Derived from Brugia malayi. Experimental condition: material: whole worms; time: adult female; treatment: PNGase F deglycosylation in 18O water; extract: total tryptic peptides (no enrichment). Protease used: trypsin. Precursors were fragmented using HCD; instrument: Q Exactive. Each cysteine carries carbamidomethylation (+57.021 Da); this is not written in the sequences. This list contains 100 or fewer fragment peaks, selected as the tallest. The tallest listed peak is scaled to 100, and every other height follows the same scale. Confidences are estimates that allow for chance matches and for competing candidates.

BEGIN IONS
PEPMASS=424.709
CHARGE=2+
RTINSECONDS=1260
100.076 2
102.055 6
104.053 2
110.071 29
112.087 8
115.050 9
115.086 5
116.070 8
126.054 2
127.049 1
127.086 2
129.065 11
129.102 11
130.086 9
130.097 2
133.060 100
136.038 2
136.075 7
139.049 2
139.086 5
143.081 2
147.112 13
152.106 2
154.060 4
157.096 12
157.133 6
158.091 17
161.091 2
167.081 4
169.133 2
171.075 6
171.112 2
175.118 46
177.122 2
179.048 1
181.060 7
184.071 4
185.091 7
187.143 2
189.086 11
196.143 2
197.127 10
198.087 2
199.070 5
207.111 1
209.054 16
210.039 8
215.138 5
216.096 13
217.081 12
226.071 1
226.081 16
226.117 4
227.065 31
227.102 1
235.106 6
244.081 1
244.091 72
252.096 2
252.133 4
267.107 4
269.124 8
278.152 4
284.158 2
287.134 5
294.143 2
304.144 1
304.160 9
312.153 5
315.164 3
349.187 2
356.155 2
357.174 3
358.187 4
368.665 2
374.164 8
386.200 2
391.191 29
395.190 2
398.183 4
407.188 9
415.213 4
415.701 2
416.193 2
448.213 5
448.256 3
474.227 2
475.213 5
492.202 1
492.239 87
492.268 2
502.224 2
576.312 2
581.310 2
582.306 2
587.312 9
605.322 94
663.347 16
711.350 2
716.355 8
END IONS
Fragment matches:
y5+: 605.322
y4+: 492.239
b2+: 244.091
y1+: 175.118
b2-NH3+: 227.065
y3+: 391.191
y1-NH3+: 158.091
b2-H2O+: 226.081
a2+: 216.096
internal SE: 217.081
internal TS: 189.086
internal LT-H2O: 197.127
y5-H2O+: 587.312
y2+: 304.160
y6-NH3+: 716.355
imm(R-NH3): 112.087
y3-NH3+: 374.164
internal TS-H2O: 171.075
imm(E): 102.055
internal SE-H2O: 199.070
y4-NH3+: 475.213
y2-NH3+: 287.134
internal LT: 215.138
y6-H2O++: 358.187
b3+: 357.174
internal LT-CO: 187.143
precursor-NH3++: 416.193
y4-H2O+: 474.227
internal TS-CO: 161.091
precursor-H2O++: 415.701
Leading candidate: DQLTSER [confident, 99%]
Calculated monoisotopic mass: 847.4036 Da; Cleavages seen: 5 of 6; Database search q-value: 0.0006; Precursor neutral mass: 847.403 Da; Residues the ladder does not order: D1-Q2